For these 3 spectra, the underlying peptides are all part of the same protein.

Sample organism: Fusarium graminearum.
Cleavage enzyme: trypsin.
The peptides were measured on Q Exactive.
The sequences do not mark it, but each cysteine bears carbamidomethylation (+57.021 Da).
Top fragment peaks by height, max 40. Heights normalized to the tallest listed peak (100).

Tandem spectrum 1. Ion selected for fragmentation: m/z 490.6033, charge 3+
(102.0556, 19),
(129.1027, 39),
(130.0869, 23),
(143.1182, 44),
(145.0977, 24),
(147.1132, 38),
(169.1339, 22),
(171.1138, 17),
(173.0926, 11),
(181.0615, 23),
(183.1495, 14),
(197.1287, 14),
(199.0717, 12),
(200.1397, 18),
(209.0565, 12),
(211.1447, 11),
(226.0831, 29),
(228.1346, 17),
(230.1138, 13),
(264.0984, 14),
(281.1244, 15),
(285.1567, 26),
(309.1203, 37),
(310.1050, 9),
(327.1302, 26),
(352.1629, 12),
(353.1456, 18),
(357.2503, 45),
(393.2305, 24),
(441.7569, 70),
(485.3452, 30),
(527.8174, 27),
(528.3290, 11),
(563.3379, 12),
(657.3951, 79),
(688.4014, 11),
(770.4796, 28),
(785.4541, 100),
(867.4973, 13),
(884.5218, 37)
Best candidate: ENTAGLNLGDKPIK
P(correct): 0.99
Interpreted peaks: 657.3951 (y6) | 357.2503 (y3) | 129.1027 (y1-H2O) | 147.1132 (y1) | 884.5218 (y8) | 485.3452 (y4) | 226.0831 (b2-H2O) | 770.4796 (y7) | 527.8174 (y10 2+) | 327.1302 (b3-H2O) | 285.1567 (internal-GLN) | 130.0869 (y1-NH3) | 102.0556 (a1) | 230.1138 (internal-TAG) | 867.4973 (y8-NH3) | 563.3379 (y11 2+)

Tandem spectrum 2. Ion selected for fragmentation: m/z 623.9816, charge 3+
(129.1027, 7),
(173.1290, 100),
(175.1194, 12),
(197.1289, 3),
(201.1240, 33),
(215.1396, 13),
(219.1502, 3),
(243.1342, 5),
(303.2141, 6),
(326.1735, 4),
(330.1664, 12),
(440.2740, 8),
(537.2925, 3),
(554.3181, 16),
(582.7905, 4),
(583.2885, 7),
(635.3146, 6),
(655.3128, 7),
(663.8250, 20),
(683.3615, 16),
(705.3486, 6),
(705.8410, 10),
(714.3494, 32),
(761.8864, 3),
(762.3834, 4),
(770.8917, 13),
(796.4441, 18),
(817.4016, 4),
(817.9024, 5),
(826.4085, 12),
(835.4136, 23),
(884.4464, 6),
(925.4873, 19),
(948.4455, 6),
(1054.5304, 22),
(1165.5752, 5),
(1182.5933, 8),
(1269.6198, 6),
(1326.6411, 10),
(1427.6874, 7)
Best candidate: TVELTGSQEELENHKR
P(correct): 0.99
Interpreted peaks: 173.1290 (a2) | 201.1240 (b2) | 714.3494 (y12 2+) | 835.4136 (y14 2+) | 1054.5304 (y8) | 663.8250 (y11 2+) | 925.4873 (y7) | 796.4441 (y6) | 683.3615 (y5) | 554.3181 (y4) | 215.1396 (internal-LT) | 770.8917 (y13 2+) | 826.4085 (y14-H2O 2+) | 175.1194 (y1) | 330.1664 (b3) | 1326.6411 (y11) | 705.8410 (y12-NH3 2+) | 440.2740 (y3) | 1182.5933 (y9) | 1427.6874 (y12) | 583.2885 (y9-NH3 2+) | 655.3128 (y11-NH3 2+) | 303.2141 (y2) | 635.3146 (y10 2+) | 1269.6198 (y10) | 705.3486 (y12-H2O 2+) | 243.1342 (internal-EL) | 762.3834 (y13-NH3 2+) | 582.7905 (y9-H2O 2+) | 761.8864 (y13-H2O 2+) | 197.1289 (internal-LT-H2O) | 537.2925 (y4-NH3)

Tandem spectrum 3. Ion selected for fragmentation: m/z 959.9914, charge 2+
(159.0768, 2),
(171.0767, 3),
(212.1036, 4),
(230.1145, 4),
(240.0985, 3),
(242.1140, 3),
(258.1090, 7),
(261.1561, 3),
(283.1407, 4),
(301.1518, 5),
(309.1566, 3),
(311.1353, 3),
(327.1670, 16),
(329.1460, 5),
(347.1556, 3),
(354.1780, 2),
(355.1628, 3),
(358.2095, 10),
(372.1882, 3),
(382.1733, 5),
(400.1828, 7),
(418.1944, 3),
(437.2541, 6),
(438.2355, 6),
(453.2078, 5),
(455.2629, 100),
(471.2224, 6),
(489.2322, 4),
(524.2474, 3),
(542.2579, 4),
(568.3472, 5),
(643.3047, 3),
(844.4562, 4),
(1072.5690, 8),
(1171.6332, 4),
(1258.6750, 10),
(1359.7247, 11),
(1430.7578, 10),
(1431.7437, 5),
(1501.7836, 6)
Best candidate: STSAAAATSVLDEFLPPNK
P(correct): 0.99
Interpreted peaks: 455.2629 (y4) | 1359.7247 (y12) | 1430.7578 (y13) | 358.2095 (y3) | 1258.6750 (y11) | 1072.5690 (y9) | 258.1090 (b3-H2O) | 400.1828 (b5-H2O) | 1501.7836 (y14) | 437.2541 (y4-H2O) | 438.2355 (y4-NH3) | 471.2224 (b6-H2O) | 329.1460 (b4-H2O) | 568.3472 (y5) | 301.1518 (internal-SAAA) | 230.1145 (internal-SAA) | 212.1036 (internal-PN) | 844.4562 (y7) | 1171.6332 (y10) | 489.2322 (b6) | 542.2579 (b7-H2O) | 261.1561 (y2) | 309.1566 (internal-PPN) | 171.0767 (b2-H2O) | 643.3047 (b8-H2O) | 418.1944 (b5) | 347.1556 (b4) | 159.0768 (internal-SA)

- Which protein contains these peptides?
  RRM domain-containing protein (FUG_LOCUS72768, A0A2H3GEQ5, Gibberella zeae).

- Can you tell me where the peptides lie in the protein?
  TVELTGSQEELENHKR (92-107), STSAAAATSVLDEFLPPNK (151-169), ENTAGLNLGDKPIK (223-236).

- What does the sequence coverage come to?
  49 of 242 amino acid residues (20%).